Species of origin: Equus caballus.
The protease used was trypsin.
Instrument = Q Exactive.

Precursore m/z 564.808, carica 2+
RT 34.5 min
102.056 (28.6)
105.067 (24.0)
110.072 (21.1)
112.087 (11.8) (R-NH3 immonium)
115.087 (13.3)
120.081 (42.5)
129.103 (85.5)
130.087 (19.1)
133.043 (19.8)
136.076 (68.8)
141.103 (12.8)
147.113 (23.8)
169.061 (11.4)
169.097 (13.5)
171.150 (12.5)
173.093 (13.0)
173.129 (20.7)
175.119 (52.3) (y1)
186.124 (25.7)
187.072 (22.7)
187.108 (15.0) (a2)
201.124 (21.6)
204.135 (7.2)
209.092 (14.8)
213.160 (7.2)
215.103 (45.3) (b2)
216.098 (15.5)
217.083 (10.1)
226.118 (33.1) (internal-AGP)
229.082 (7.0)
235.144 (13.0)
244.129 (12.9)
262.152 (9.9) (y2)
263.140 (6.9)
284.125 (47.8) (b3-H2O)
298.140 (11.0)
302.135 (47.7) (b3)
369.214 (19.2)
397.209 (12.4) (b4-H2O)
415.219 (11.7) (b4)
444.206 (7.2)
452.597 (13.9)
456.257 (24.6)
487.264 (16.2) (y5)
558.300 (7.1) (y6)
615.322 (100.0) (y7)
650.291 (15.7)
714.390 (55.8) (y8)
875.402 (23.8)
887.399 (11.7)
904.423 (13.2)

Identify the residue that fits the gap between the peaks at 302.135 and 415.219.
Taking the difference yields 113.084, in agreement with leucine or isoleucine (L/I), residue mass 113.084.

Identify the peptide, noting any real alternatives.
1. VDSLVGAGPASR [0.99]

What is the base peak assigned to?
The peak at m/z 615.322 is assigned to y7, which represents the last 7 residues (GAGPASR), charge 1+.

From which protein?
Endosialin (CD248, A0A3Q2HA78), residues 70 to 81.